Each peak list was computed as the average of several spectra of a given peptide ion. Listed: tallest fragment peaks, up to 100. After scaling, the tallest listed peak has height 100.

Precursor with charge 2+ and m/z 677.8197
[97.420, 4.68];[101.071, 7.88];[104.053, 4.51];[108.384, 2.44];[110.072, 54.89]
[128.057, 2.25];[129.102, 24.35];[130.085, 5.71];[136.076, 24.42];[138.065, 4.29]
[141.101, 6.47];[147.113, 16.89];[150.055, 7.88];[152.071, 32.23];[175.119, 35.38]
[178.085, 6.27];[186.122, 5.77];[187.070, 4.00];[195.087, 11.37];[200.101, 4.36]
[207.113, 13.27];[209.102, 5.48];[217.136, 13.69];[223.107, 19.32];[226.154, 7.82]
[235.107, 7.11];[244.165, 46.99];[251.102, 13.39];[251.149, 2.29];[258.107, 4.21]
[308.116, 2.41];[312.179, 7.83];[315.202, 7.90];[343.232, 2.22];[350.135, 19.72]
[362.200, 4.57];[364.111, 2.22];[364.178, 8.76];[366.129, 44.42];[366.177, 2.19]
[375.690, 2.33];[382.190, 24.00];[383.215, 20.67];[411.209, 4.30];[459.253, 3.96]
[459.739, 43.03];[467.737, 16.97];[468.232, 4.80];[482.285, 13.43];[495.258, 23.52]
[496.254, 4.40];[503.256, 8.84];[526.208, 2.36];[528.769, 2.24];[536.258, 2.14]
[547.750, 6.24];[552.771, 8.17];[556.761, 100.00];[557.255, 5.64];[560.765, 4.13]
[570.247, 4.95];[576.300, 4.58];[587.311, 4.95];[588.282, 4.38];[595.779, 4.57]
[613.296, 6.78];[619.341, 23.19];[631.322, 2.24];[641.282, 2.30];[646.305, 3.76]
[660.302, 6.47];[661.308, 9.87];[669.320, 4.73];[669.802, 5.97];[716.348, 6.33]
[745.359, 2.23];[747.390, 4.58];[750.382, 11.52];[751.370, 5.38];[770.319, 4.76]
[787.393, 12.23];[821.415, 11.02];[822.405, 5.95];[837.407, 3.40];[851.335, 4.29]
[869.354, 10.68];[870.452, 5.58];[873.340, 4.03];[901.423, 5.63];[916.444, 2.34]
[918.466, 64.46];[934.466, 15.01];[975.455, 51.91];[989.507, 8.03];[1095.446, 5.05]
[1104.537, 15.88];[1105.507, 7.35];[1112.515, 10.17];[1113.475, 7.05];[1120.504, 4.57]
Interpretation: YSDAPAMHVAHR
Confidence: 0.99
PTMs: none; Elemental formula: C58H87N19O17S; Calculated mass: 1353.6248 Da; Matched intensity: 39%; Backbone bonds with an ion: 10 of 11; Order taken from the database: Y1-S2
Ions assigned:
175.119 y1 +R
312.179 y2 +H
383.215 y3 +A
482.285 y4 +V
619.341 y5 +H
750.382 y6 +M
375.690 y6^2+
821.415 y7 +A
411.209 y7^2+
918.466 y8 +P
459.739 y8^2+
989.507 y9 +A
495.258 y9^2+
1104.537 y10 +D
552.771 y10^2+
251.102 b2 +YS
366.129 b3 +D
223.107 a2
536.258 int PAMHV
104.053 immonium M
110.072 immonium H
136.076 immonium Y
822.405 y7 iso1

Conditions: Organism(s): Escherichia coli. Fragmentation used: HCD.